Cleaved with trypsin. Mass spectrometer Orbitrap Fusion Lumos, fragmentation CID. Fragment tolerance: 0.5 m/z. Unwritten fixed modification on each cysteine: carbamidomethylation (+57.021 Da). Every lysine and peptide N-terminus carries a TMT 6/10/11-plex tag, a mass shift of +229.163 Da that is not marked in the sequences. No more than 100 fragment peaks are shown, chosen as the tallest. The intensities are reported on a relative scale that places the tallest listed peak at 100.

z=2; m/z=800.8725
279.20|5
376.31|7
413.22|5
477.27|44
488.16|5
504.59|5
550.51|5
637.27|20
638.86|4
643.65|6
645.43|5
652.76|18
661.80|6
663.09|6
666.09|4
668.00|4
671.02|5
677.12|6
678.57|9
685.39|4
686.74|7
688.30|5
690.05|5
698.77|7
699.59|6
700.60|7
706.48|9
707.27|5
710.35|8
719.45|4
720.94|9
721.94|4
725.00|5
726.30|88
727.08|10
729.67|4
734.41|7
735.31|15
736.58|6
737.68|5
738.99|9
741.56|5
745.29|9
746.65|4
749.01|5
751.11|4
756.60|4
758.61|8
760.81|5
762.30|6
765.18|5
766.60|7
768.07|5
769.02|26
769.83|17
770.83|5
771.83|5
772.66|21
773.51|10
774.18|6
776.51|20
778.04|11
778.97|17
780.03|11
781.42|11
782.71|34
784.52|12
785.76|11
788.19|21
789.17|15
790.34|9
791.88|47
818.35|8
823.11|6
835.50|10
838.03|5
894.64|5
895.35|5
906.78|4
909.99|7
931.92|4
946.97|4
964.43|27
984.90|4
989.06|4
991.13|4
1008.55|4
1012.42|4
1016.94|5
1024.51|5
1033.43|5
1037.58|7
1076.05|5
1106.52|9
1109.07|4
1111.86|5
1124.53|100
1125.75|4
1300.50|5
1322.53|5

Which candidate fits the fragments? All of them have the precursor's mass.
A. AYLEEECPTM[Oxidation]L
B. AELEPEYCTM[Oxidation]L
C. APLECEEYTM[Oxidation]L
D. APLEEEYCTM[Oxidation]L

Select A (AYLEEECPTM[Oxidation]L). The b and y ion matches total 12 for A, 4 for B, 3 for C and 4 for D.

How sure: 0.99
Annotation:
mz,ion
279.20,y2
477.27,y4
637.27,y5
688.30,b4-H2O
706.48,b4
791.88,prec-H2O++
835.50,b5
895.35,y7
964.43,b6
1106.52,b7-H2O
1124.53,b7
1300.50,y10
1322.53,b9